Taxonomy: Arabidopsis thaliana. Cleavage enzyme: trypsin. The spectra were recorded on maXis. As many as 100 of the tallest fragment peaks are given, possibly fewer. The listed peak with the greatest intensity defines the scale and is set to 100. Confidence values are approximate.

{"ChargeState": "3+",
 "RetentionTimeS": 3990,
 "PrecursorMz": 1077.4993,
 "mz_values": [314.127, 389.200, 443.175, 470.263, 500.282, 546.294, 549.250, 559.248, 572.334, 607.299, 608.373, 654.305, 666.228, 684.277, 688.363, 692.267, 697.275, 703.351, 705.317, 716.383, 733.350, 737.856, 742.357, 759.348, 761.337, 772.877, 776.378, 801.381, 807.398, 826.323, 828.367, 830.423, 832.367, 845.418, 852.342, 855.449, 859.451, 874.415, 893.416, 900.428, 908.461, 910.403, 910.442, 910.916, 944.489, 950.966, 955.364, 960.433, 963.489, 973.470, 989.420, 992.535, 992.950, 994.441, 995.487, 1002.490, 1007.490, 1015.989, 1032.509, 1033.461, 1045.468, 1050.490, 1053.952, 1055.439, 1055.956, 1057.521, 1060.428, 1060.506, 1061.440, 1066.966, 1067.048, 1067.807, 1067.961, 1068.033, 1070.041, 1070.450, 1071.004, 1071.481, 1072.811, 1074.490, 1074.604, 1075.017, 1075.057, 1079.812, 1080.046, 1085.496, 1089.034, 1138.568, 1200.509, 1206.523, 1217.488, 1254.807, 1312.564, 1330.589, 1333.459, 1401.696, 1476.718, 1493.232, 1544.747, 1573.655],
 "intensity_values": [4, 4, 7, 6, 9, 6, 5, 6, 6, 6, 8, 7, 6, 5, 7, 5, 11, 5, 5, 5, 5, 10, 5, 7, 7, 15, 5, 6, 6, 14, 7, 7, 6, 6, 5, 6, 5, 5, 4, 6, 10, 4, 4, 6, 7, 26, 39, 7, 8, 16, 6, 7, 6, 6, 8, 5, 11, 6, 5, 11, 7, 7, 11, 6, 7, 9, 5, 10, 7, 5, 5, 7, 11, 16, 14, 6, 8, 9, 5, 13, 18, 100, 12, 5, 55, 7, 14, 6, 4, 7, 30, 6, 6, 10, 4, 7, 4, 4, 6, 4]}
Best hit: M[+15.9949]IAVQSNNVSAVNEALNEIYVEEEDYDR, 0.90
PTMs: oxidation on M1
Elemental formula: C136H212N36O53S
Monoisotopic mass: 3229.4721 Da
Error: +1.2 ppm
Intensity explained: 19%
Bonds covered: 11 of 27
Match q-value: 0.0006
Precursor neutral mass: 3229.476 Da
Peptide ends: one end was not made by the enzyme
Peak assignments: 697.275 [y(5)]; 742.357 [b(7)-18]; 826.323 [y(6)]; 874.415 [b(8)]; 955.364 [y(7)]; 973.470 [b(9)]; 1032.509 [a(10)]; 1050.490 [y(17)^2+]; 1060.506 [b(10)]; 1071.481 [parent-18^3+]; 1217.488 [y(9)]; 1312.564 [y(10)-18]; 1330.589 [y(10)]; 1544.747 [b(15)]; 1573.655 [y(12)]